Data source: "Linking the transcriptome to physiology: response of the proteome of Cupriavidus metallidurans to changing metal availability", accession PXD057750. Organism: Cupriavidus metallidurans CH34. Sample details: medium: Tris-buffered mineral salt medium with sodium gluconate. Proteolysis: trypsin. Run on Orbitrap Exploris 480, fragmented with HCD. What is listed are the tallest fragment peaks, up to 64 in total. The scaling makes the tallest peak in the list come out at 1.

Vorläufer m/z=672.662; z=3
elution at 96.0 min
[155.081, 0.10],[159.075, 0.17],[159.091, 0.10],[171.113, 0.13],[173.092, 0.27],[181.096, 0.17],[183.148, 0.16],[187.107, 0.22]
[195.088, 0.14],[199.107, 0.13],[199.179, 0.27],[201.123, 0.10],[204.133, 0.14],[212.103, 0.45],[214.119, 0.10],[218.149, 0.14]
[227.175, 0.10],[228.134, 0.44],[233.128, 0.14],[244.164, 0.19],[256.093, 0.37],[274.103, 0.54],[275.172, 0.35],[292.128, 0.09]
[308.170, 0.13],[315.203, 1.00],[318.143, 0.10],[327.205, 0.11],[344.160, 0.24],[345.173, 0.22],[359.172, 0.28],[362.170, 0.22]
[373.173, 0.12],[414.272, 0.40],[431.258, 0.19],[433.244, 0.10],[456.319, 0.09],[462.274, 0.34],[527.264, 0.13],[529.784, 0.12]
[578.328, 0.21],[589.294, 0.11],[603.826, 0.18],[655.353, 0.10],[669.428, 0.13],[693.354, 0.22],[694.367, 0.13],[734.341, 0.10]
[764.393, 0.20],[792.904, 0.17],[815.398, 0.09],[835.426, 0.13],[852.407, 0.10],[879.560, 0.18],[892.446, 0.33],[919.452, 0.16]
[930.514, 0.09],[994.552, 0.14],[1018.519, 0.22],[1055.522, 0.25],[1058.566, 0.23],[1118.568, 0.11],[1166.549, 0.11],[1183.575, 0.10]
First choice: ASDVPTYVQYGAADFGVAGK
Assignment confidence: secure, 99%
Modified residues: none
Monoisotopic mass: 2014.9636 Da
Bonds covered: 14 of 19
Protein: ATP phosphoribosyltransferase (hisG, Q1LIA5)
Residues the ladder does not order: A1-S2, P5-Y7, G16-V17, G19-K20
Labelled peaks:
159.075  b2+
187.107  y2-NH3+
204.133  y2+
228.134  int. GVA
256.093  b3-H2O+
274.103  b3+
275.172  y3+
292.128  int. YGA
344.160  int. PTY-H2O
362.170  int. PTY
373.173  b4+
431.258  y5+
578.328  y6+
589.294  int. PTYVQ
693.354  y7+
734.341  b7+
764.393  y8+
815.398  b8-H2O+
835.426  y9+
892.446  y10+
1055.522  y11+
1166.549  y12-NH3+
1183.575  y12+
Likely also present: HGLIVNAGHGLHYTNVQPIAALPGIK/4 at m/z 673.38, with b2+ 195.088, b3+ 308.170, y4+ 414.272, y7+ 669.428, y9+ 879.560